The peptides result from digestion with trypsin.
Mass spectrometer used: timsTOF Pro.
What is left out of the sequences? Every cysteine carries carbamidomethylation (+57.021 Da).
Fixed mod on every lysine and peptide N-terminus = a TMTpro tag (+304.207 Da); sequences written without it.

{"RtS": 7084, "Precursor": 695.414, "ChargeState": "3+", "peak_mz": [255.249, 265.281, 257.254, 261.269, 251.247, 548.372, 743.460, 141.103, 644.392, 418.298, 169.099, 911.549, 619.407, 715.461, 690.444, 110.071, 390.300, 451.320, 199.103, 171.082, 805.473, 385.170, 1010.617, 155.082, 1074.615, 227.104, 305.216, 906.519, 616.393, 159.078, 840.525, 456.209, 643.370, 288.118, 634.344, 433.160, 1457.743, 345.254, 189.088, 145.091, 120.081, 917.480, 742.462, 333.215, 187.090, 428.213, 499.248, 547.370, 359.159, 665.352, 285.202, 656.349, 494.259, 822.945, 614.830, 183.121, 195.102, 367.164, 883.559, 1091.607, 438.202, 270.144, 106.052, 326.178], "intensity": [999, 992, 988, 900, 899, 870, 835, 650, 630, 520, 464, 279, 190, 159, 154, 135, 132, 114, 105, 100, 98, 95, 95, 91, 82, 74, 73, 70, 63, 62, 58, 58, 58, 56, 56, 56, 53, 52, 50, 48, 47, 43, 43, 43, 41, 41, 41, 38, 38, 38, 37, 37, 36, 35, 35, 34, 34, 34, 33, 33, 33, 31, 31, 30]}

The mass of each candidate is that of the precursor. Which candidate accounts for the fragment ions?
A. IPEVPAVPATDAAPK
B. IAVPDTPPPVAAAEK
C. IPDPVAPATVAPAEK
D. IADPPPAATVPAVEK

IPEVPAVPATDAAPK (A). Count the b and y ions that match: 12 for A, 2 for B, 2 for C and 2 for D.

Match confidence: high, 99%
Peak labels:
y1 451.320
y2 548.372
y3 619.407
y4 690.444
y5 805.473
y6 906.519
y8 1074.615
b1 418.298
b3 644.392
b4 743.460
b6 911.549
b7 1010.617
a1 390.300
a3 616.393
a4 715.461
a6 883.559
int(PAT) 270.144
int(ATD) 288.118
int(PATD) 385.170
int(PATDA) 456.209
int(PEVPA) 494.259
cleaved tag 305.216